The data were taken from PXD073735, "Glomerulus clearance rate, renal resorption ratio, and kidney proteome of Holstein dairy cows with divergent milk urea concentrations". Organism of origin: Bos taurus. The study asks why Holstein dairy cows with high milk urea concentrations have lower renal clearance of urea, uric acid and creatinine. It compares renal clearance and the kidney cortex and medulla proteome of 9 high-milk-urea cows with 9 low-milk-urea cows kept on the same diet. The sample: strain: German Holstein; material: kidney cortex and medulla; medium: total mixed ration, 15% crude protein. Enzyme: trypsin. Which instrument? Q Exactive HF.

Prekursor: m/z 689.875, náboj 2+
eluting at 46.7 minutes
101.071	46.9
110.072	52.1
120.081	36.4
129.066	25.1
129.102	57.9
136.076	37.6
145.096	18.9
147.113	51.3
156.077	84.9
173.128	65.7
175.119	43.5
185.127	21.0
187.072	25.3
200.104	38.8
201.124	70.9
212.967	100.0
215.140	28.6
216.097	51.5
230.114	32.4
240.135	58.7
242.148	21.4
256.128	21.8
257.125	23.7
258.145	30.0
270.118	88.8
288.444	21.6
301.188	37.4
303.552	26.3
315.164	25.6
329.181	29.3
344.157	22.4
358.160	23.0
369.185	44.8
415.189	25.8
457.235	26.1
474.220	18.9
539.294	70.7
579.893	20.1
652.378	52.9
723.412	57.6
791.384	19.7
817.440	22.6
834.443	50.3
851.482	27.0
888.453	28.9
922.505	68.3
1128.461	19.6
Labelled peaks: 156.077 y1 +H | 270.118 y2 +N | 369.185 y3 +V | 539.294 y5 +GL | 652.378 y6 +L | 723.412 y7 +A | 851.482 y8 +Q | 922.505 y9 +A | 201.124 b2 +LS | 258.145 b3 +G | 329.181 b4 +A | 457.235 b5 +Q | 834.443 y8-NH3 | 240.135 b3-H2O | 173.128 a2 | 301.188 a4 | 129.066 internal GA | 185.127 internal AL | 200.104 internal AQ | 216.097 internal SGA | 242.148 internal ALG | 257.125 internal GAQ | 344.157 internal SGAQ | 101.071 imm Q | 110.072 imm H
Ranking: {"LSGAQAQALGLVNH": 0.99}
Modifications: none; Theoretical neutral mass: 1377.7365 Da; Bonds covered: 11 of 13; From protein: Enoyl-CoA hydratase domain-containing protein 2, mitochondrial (ECHDC2, Q2TBT3); Organism: Bos taurus; Measured neutral mass: 1377.735 Da; Order taken from the database: L1-S2, G10-L11